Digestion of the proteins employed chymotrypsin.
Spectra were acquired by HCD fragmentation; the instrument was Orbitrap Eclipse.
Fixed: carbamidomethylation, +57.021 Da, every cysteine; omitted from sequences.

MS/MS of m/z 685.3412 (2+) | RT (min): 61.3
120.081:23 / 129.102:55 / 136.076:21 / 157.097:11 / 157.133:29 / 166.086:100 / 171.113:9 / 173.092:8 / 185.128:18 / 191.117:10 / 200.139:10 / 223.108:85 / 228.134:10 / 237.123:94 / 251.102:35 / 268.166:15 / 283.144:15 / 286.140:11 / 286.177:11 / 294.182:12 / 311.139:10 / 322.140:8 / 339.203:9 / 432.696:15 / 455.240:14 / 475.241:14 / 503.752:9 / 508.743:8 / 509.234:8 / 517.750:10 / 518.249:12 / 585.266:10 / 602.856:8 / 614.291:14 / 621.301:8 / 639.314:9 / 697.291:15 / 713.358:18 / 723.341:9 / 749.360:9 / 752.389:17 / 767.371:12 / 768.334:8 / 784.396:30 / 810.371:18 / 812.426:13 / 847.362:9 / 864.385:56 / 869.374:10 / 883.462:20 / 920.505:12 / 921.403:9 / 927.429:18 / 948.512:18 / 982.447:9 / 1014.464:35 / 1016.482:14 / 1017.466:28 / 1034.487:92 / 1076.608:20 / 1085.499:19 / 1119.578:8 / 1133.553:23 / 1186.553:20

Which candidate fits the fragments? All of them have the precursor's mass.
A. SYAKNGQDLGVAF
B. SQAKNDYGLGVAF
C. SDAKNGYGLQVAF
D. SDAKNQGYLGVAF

A fits best.

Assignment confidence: very strong, 99%
Peak annotations:
- 166.086: y1 +F
- 237.123: y2 +A
- 1119.578: y11
- 251.102: b2 +SY
- 322.140: b3 +A
- 621.301: b6 +KNG
- 749.360: b7 +Q
- 864.385: b8 +D
- 432.696: b8 2+
- 1034.487: b10 +LG
- 517.750: b10 2+
- 1133.553: b11 +V
- 847.362: b8-NH3
- 1016.482: b10-H2O
- 1017.466: b10-NH3
- 508.743: b10-H2O 2+
- 509.234: b10-NH3 2+
- 223.108: a2
- 129.102: internal-GV-CO
- 157.097: internal-GV
- 171.113: internal-LG
- 200.139: internal-AK
- 228.134: internal-GVA
- 286.140: internal-DLG
- 120.081: F immonium
- 136.076: Y immonium
- 518.249: b10 2+ iso1